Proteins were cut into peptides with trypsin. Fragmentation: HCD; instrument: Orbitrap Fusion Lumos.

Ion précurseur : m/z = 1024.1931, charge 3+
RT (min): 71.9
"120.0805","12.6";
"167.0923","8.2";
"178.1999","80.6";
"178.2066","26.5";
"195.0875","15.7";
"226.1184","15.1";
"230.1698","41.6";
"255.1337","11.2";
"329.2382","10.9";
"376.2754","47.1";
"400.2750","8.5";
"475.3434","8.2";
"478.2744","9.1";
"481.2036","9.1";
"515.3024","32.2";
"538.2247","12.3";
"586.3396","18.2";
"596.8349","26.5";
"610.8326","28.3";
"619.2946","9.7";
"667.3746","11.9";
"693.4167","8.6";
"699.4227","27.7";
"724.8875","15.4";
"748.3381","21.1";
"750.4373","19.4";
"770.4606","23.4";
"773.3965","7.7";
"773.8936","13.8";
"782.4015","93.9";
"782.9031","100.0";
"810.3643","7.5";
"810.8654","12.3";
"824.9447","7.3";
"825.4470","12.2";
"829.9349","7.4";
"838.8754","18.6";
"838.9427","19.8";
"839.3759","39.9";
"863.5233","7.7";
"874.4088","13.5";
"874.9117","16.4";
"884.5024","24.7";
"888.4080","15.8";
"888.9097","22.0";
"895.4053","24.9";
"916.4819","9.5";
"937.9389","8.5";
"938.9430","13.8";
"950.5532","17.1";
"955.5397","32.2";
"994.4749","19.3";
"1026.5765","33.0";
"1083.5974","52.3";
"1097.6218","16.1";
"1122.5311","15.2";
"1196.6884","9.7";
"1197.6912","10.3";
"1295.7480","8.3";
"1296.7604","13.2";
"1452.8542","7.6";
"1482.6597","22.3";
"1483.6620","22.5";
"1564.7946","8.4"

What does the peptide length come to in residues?
24 residues long.

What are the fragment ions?
ion	m/z
Imm-F	120.08
tag ion	230.17
y(1)	376.28
y(2)	475.34
b(3)	619.29
y(4)	693.42
b(4)	748.34
y(5)	750.44
b(12)²⁺	810.36
b(12)²⁺ 13C	810.87
b(13)²⁺	838.88
y(6)	863.52
b(14)²⁺	888.41
b(14)²⁺ 13C	888.91
b(5)	895.41
b(15)²⁺	937.94
y(7)	950.55
b(6)	994.47
y(8)	1097.62
b(7)	1122.53
y(9)	1196.69
y(9) 13C	1197.69
y(10)	1295.75
y(10) 13C	1296.76
b(11)	1482.66
b(11) 13C	1483.66

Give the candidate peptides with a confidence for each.
[TMT6plex]-EMEEFVQSSGEHGVVVFSLGSMVK[TMT6plex], 0.99

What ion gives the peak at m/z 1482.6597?
Ion b(11) is the peak at m/z 1482.6597: the first 11 residues (EMEEFVQSSGE), charge 1+.

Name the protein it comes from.
UDP-glucuronosyltransferase 2A3 (Ugt2a3, Q8BWQ1), residues 291 to 314; the same sequence is also encoded elsewhere (other genes: 1).

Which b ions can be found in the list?
b3, b4, b5, b6, b7, b11, b12, b13, b14 and b15.